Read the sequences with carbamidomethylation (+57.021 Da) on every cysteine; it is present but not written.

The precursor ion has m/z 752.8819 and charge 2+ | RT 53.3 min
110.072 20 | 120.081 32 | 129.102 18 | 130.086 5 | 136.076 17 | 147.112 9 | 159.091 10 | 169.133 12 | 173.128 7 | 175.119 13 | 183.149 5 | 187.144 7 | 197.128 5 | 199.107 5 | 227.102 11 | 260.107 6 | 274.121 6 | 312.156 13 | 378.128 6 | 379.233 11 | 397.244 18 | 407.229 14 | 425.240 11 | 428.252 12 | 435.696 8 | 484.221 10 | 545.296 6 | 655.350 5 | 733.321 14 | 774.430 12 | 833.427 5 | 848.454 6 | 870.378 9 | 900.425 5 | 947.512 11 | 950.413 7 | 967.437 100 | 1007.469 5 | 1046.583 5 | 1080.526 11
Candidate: [Gln->pyro-Glu]-QVTIIPHNEWER
Probability: 0.99
Calculated mass: 1503.7470 Da; Error: +1.5 ppm; Share of listed intensity explained: 52%; Cleavages seen: 6 of 11; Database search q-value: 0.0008; Neutral mass: 1503.749 Da
Peak identities:
110.072 20 immonium H | 120.081 32 ? | 129.102 18 ? | 130.086 5 ? | 136.076 17 ? | 147.112 9 ? | 159.091 10 immonium W | 169.133 12 ? | 173.128 7 ? | 175.119 13 y1 | 183.149 5 ? | 187.144 7 ? | 197.128 5 ? | 199.107 5 ? | 227.102 11 ? | 260.107 6 ? | 274.121 6 ? | 312.156 13 b3 | 378.128 6 ? | 379.233 11 ? | 397.244 18 a4 | 407.229 14 b4-H2O | 425.240 11 b4 | 428.252 12 ? | 435.696 8 y6 2+ | 484.221 10 y7 2+ | 545.296 6 ? | 655.350 5 ? | 733.321 14 y5 | 774.430 12 ? | 833.427 5 ? | 848.454 6 ? | 870.378 9 y6 | 900.425 5 ? | 947.512 11 ? | 950.413 7 y7-NH3 | 967.437 100 y7 | 1007.469 5 ? | 1046.583 5 ? | 1080.526 11 y8

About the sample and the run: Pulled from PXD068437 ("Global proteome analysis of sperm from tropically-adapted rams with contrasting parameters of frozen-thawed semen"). Species: Ovis aries. Recorded for this sample: strain: hair sheep. Peptides were produced with trypsin as the protease. Instrument = Q Exactive Plus.